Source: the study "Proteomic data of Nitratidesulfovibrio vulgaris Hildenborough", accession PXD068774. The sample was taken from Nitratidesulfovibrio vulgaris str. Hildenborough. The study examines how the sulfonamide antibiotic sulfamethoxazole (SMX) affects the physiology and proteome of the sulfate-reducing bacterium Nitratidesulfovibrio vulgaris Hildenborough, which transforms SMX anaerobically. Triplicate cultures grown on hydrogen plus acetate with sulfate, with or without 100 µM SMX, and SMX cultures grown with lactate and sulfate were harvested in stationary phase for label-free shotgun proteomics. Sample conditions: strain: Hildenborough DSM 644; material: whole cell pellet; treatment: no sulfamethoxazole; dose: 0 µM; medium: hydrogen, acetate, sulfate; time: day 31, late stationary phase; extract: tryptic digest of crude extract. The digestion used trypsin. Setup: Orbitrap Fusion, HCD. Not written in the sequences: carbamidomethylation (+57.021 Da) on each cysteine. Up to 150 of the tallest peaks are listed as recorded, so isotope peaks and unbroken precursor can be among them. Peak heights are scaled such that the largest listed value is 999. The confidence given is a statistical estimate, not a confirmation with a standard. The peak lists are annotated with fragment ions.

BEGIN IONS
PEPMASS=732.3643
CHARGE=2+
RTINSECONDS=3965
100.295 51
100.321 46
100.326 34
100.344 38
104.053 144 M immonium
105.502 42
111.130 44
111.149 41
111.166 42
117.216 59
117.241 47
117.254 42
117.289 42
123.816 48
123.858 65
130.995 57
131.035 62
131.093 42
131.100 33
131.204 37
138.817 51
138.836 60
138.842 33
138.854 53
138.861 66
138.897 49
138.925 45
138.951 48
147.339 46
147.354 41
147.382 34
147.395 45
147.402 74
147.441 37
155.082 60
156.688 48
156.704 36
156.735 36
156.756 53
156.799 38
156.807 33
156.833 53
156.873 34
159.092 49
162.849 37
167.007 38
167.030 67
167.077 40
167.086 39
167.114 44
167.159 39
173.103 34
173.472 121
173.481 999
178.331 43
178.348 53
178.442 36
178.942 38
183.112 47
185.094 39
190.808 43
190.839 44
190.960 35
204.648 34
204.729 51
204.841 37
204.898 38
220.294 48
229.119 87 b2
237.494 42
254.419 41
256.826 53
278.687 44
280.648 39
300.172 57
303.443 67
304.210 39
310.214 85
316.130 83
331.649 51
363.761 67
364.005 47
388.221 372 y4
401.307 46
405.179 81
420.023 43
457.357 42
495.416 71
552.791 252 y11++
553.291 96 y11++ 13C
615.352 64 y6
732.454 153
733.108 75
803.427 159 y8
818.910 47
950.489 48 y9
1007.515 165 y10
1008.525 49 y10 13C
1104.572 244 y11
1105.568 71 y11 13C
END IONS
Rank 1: LDMPGFSTNLPSGK (0.99)
Backbone bonds with an ion: 7 of 13
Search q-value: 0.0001
From protein: Snf2 family protein (DVU_2085, Q72AB2)
Order taken from the database: L1-D2, S7-T8, N9-L10, P11-K14